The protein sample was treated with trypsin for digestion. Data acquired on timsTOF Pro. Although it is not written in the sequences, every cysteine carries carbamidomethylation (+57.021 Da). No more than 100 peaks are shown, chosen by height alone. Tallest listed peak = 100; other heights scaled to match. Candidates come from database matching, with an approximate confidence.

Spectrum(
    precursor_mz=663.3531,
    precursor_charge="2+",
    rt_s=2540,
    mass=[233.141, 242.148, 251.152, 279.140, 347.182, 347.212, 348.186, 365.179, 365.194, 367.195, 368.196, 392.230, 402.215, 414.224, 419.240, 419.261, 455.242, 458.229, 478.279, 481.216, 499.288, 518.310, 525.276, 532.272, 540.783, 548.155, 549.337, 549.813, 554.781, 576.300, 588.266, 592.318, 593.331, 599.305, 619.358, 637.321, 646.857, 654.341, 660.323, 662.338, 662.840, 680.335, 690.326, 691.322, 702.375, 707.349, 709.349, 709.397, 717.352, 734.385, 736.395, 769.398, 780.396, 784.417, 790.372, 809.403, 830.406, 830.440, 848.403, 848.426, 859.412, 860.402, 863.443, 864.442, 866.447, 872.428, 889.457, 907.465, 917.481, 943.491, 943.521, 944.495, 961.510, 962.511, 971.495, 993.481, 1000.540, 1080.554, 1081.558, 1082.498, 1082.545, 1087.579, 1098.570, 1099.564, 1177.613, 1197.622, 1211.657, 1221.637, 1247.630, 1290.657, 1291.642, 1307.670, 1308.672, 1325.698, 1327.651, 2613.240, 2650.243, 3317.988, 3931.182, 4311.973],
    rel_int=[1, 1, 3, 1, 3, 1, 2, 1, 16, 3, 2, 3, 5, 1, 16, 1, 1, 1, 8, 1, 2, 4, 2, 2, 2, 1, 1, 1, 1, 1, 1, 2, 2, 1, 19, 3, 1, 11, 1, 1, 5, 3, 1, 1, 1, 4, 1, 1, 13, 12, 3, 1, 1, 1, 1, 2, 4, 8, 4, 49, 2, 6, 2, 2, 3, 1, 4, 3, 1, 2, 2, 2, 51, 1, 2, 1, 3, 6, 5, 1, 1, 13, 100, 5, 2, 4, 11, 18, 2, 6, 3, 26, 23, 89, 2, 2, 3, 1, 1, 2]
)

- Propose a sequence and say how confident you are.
  NIHLNDTVPFR (secure)

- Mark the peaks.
  - 251.152: internal-IH
- 347.182: b3-18
- 365.194: b3
- 402.215: y3-17
- 419.240: y3
- 478.279: b4
- 518.310: y4
- 540.783: y9-18^2
- 576.300: b10^2
- 592.318: b5
- 619.358: y5
- 654.341: precursor-18^2
- 690.326: b6-17
- 707.349: b6
- 717.352: y6-17
- 734.385: y6
- 848.426: y7
- 889.457: b8-18
- 907.465: b8
- 961.510: y8
- 962.511: y8 isotope
- 1080.554: y9-18
- 1081.558: y9-18 isotope
- 1098.570: y9
- 1099.564: y9 isotope
- 1211.657: y10
- 1325.698: precursor

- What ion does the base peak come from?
  That peak, m/z 1098.570, is y9: the last 9 residues (HLNDTVPFR), charge 1+.

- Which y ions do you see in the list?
  y3, y4, y5, y6, y7, y8, y9 and y10.